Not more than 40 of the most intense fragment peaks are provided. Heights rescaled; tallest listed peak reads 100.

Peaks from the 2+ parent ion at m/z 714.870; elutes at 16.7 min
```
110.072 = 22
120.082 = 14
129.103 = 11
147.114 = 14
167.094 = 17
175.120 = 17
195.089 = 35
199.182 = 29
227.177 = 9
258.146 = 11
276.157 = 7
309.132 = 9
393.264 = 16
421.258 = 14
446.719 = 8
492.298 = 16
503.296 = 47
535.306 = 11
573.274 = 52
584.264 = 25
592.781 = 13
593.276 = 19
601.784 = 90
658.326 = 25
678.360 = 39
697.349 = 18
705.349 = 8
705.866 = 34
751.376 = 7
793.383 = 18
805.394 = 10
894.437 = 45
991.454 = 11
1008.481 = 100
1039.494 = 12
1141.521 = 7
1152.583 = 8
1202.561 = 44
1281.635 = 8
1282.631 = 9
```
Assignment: LIGHNTDGEGFIR [99%]
Molecular formula: C62H97N19O20 | Calculated mass: 1427.7157 Da | Cleavages seen: 9 of 12 | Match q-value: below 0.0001 | Source protein: Multifunctional fusion protein (aroK, A0A8S0WYP1) | Taxon: Acididesulfobacillus acetoxydans
Fragment matches:
y9 1008.48
y11++ 601.78
y10++ 573.27
y8 894.44
y11 1202.56
y6 678.36
internal-GH 195.09
p-H2O++ 705.87
a2 199.18
y12++ 658.33
imm(H) 110.07
y11-NH3++ 593.28
y7 793.38
internal-GH-CO 167.09
y1 175.12
a4 393.26
y4 492.30
b4 421.26
imm(F) 120.08
y11-H2O++ 592.78
b5 535.31
y9-NH3 991.45
internal-GHN 309.13
b2 227.18
b7 751.38
Further peaks fit a co-eluting peptide: RPHAEVDSFLEK/2 at m/z 714.37, with y1 147.11, y2 276.16, b7 805.39, b9 1039.49, b10 1152.58, b11 1281.64

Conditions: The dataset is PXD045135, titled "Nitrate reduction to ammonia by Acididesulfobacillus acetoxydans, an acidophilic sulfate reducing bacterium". Taxonomy: Acididesulfobacillus acetoxydans. Sample conditions: strain: DSM 29876; material: cells; medium: anoxic basal medium with glycerol and yeast extract; time: mid-exponential phase; treatment: nitrate as electron acceptor (20 mM nitrate). Digestion was done with trypsin. Peptides were fragmented with HCD and the spectra were recorded on Orbitrap Exploris 480.